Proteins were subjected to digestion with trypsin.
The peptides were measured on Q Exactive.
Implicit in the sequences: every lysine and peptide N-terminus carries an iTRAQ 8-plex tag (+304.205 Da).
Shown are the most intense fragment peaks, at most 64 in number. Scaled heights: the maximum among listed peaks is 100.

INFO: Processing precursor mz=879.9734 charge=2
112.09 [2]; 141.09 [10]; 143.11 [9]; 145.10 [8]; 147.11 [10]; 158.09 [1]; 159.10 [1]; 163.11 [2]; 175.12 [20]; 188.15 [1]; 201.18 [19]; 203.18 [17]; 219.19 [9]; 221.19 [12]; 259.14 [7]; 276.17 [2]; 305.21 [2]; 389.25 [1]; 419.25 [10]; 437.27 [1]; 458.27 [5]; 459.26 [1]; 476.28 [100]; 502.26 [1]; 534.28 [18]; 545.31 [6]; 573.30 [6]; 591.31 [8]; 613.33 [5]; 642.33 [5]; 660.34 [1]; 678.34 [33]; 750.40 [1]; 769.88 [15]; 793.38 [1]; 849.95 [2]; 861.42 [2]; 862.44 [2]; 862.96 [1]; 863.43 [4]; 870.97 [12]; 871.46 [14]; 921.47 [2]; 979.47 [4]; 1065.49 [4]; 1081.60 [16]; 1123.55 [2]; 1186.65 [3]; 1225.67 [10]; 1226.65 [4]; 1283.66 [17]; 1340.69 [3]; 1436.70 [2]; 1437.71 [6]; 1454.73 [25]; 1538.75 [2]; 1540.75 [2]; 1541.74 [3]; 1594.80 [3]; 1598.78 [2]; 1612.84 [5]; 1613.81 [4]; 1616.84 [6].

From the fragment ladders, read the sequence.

The precursor at m/z 879.9734, charge 2+, has a neutral mass of 1757.932 Da.

y series | from C-terminus | start H2O + H+ (19.018):
y1 175.12: +156.10 = R
y2 276.17: +101.05 = T
y3 389.25: +113.08 = L/I
y4 476.28: +87.03 = S
y5 591.31: +115.03 = perhaps D
y6 678.34: +87.03 = S
y7 793.38: +115.04 = D
y8 1225.67: +432.29 = K(+304.21)
y9 1340.69: +115.02 = perhaps D
Remainder from the last y ion to MH+: 418.25 = N with the terminal +304.21

Beginning at a proton (1.007), read the b ions from the N-terminus:
b1 419.25: +418.24 = N with the terminal +304.21
b2 534.28: +115.03 = perhaps D
b4 1081.60: +547.32 = a gap consistent with D + K(+304.21)
b6 1283.66: +202.06 = a gap consistent with A + M, or C + V, or D + S

Reading, N- to C-terminus: N[gap 115.03]KDS[gap 115.03]SLTR (unresolved stretches are given as masses). Mass does not tell L from I, so L stands for either.

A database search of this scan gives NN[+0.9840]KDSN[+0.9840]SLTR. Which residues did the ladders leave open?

115.03 Da is N[+0.9840], whose residues add up to 115.027.
115.03 Da is N[+0.9840], whose residues add up to 115.027.
Whole peptide: calculated 1757.937 Da, measured 1757.932.

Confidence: 99%
Peak annotations:
175.12 → y1
276.17 → y2
389.25 → y3
476.28 → y4
591.31 → y5
678.34 → y6
793.38 → y7
1225.67 → y8
613.33 → y8++
1340.69 → y9
419.25 → b1
534.28 → b2
1081.60 → b4
1283.66 → b6
642.33 → b6++
158.09 → y1-NH3
259.14 → y2-NH3
458.27 → y4-H2O
459.26 → y4-NH3
573.30 → y5-H2O
660.34 → y6-H2O
870.97 → p-H2O++
871.46 → p-NH3++
112.09 → immonium R-NH3